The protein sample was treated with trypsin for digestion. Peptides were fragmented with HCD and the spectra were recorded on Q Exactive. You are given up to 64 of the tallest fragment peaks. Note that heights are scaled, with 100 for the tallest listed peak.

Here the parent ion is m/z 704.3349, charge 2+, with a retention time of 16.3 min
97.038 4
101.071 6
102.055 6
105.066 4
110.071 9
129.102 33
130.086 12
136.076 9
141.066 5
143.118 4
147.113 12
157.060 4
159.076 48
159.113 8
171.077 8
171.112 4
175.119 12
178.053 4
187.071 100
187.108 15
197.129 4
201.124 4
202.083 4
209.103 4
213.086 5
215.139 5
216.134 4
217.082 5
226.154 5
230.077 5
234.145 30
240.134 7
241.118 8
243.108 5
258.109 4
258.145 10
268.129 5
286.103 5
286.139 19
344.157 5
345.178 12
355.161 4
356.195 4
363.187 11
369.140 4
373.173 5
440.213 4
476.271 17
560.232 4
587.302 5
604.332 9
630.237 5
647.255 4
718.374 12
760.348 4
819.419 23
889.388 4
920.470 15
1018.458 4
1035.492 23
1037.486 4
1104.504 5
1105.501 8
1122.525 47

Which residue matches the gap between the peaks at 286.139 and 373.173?
The step is 87.034; serine (S) has residue mass 87.032 and matches it.

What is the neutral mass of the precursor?
1406.655 Da, where the mass equals 2 times (m/z − 1.00728).

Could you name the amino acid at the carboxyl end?
Lysine, i.e. K.

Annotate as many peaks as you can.
y1 at 147.113; y2 at 234.145; y3 at 363.187; y4 at 476.271; y5 at 604.332; y6 at 718.374; y7 at 819.419; y8 at 920.470; y9 at 1035.492; y10 at 1122.525; b2 at 187.071; b3 at 286.139; b4 at 373.173; y1-H2O at 129.102; y1-NH3 at 130.086; y2-H2O at 216.134; y3-H2O at 345.178; y5-NH3 at 587.302; y10-NH3 at 1105.501; b3-H2O at 268.129; b4-H2O at 355.161; a2 at 159.076; a3 at 258.145; int. AV-CO at 143.118; int. VS-CO at 159.113; int. AV at 171.112; int. VS at 187.108; int. N(deam)T at 217.082; int. NQ at 243.108; int. TNQ at 344.157; int. NQL at 356.195; imm Q at 101.071; imm E at 102.055

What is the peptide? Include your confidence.
1. DAVSN(deam)TTNQLESK | 0.99

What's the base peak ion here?
m/z 187.071 = b2; the first 2 residues (DA), charge 1+.

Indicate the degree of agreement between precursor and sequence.
Using the theoretical m/z of 704.3335, one obtains an error of +1.9 ppm.

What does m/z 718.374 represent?
mz=718.374; ion=y6; description=the last 6 residues (NQLESK), charge 1+